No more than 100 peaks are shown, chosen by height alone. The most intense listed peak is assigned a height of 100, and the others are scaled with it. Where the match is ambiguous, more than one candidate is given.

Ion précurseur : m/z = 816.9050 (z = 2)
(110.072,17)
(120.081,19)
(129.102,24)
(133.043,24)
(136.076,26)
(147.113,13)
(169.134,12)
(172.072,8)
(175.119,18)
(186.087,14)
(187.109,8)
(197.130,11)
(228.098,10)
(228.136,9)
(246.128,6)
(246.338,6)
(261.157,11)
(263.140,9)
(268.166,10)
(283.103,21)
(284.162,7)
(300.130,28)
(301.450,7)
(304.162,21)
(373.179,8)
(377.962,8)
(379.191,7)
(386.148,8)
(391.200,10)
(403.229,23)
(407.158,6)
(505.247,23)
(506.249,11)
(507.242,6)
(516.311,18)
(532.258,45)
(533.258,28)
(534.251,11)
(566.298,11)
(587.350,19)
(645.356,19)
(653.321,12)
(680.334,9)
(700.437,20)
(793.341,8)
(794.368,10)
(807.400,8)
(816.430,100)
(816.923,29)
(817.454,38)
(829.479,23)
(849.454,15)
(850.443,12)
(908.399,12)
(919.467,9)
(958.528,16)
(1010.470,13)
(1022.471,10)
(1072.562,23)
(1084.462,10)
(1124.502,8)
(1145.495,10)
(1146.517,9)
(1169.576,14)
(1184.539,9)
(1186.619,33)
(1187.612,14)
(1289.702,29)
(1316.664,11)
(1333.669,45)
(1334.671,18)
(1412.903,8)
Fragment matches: y1+ +R (175.119) | y2+ +E (304.162) | y3+ +V (403.229) | y4+ +L (516.311) | y5+ +A (587.350) | y6+ +L (700.437) | y7+ +E (829.479) | y8+ +E (958.528) | y9+ +N (1072.562) | y10+ +N (1186.619) | y11+ +F (1333.669) | b2+ +NG (172.072) | b3+ +Q (300.130) | y10-NH3+ (1169.576) | y11-NH3+ (1316.664) | b3-NH3+ (283.103) | imm. F (120.081) | y10+ isotope (1187.612) | y11+ isotope (1334.671)
Candidates:
  NGQFNNEELALVER - secure, 99%
PTMs: none; Elemental formula: C69H109N21O25; Calculated monoisotopic mass: 1631.7903 Da; Error: +3.1 ppm; Cleavages seen: 12 of 13; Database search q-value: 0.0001; Protein: Tumor necrosis factor alpha-induced protein 8-like protein 1 (tnfaip8l1, Q7SZE8); Residues: 76-89; Organism: Danio rerio; Stretches of unproven order: N1-G2

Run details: Sample origin: Danio rerio. Sample conditions: material: gastrointestinal tract. The digesting enzyme was trypsin. Instrument: Q Exactive HF, HCD.